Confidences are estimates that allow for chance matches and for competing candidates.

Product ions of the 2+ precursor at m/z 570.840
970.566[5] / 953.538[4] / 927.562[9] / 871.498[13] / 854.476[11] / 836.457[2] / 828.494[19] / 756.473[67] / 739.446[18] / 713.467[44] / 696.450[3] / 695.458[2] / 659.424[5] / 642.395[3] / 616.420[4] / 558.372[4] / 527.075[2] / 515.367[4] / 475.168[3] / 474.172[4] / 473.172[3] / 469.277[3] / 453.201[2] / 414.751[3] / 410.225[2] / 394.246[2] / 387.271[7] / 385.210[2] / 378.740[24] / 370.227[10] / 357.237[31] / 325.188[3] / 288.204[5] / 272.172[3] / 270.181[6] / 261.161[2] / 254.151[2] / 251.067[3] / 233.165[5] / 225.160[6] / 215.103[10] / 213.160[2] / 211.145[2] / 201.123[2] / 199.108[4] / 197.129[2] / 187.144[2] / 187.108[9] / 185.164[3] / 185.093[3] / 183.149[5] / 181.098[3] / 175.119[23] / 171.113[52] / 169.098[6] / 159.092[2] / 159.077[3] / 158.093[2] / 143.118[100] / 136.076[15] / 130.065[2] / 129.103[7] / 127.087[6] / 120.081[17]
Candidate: GIVDPTK[Carbamyl]VIR (prob. 90%)
Monoisotopic mass: 1139.6663 Da | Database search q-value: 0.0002 | Protein: Heat shock protein 60 (PTSG_09311, F2UM96) | Precursor neutral mass: 1139.665 Da
Peak annotations: 143.118: a2, 158.093: y1-NH3, 171.113: b2, 175.119: y1, 181.098: int PT-H2O, 185.164: int IV-CO, 187.108: int VD-CO, 199.108: int PT, 213.160: int IV, 215.103: int VD, 270.181: b3, 288.204: y2, 370.227: y6-NH3²⁺, 378.740: y6²⁺, 385.210: b4, 387.271: y3, 469.277: int PTK[Carbamyl]V, 558.372: y4, 642.395: y5-NH3, 659.424: y5, 739.446: y6-NH3, 756.473: y6, 836.457: b8-NH3, 854.476: y7-NH3, 871.498: y7, 953.538: y8-NH3, 970.566: y8

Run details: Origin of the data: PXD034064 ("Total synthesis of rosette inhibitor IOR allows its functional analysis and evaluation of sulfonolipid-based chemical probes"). Proteins were digested with trypsin.